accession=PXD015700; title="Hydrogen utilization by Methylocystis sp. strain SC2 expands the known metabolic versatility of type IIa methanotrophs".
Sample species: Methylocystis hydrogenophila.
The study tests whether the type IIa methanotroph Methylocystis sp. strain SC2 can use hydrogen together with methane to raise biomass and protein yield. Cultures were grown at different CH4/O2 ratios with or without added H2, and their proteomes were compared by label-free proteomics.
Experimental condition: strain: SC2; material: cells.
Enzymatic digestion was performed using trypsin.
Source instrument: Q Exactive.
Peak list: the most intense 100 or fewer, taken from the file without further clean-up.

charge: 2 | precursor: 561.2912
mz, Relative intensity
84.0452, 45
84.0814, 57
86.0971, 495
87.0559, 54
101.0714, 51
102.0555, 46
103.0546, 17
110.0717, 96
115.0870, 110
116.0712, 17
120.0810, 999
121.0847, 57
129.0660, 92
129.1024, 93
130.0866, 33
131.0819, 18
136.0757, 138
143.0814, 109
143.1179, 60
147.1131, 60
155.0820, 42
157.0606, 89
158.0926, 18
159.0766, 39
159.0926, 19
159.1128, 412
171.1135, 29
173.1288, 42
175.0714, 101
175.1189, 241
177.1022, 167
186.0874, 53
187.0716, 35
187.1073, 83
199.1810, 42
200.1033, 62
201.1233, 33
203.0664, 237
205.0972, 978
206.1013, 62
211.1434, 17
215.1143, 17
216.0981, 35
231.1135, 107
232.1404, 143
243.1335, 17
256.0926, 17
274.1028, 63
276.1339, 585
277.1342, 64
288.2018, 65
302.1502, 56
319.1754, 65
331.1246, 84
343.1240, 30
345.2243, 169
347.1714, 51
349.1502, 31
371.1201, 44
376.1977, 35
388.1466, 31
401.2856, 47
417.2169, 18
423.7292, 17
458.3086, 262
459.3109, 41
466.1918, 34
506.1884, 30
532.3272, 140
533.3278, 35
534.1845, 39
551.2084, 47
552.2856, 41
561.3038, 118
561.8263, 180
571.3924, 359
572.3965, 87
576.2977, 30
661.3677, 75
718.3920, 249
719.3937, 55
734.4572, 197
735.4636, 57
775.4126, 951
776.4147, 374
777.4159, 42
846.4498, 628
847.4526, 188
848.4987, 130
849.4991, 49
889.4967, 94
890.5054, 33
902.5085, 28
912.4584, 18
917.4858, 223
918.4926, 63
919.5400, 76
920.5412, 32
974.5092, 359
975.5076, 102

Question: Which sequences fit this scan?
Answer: FGAAGGEMLIR (99%)

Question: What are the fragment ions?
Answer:
84.05 imm(E-18)
86.10 imm(L/I)
101.07 int. GA-28
102.06 imm(E)
115.09 int. AA-28
120.08 imm(F)
121.08 imm(F) 13C
129.07 int. GA
143.08 int. AA
158.09 y1-17
159.08 int. GE-28
175.12 y1
177.10 a2
186.09 int. AGG
187.07 int. GE
200.10 int. GAA
205.10 b2
206.10 b2 13C
276.13 b3
277.13 b3 13C
288.20 y2
319.18 a4
347.17 b4
401.29 y3
423.73 y8^2
532.33 y4
533.33 y4 13C
552.29 precursor-18^2
661.37 y5
718.39 y6
719.39 y6 13C
775.41 y7
776.41 y7 13C
777.42 y7 13C2
846.45 y8
847.45 y8 13C
917.49 y9
918.49 y9 13C
974.51 y10
975.51 y10 13C
Likely interfering peptide: SDANYLIIGR [z=2] - b2 203.07, y2 232.14, b3 274.10, y3 345.22, b4 388.15, y4 458.31, b5 551.21, y5 571.39, y6 734.46, y7 848.50, y8 919.54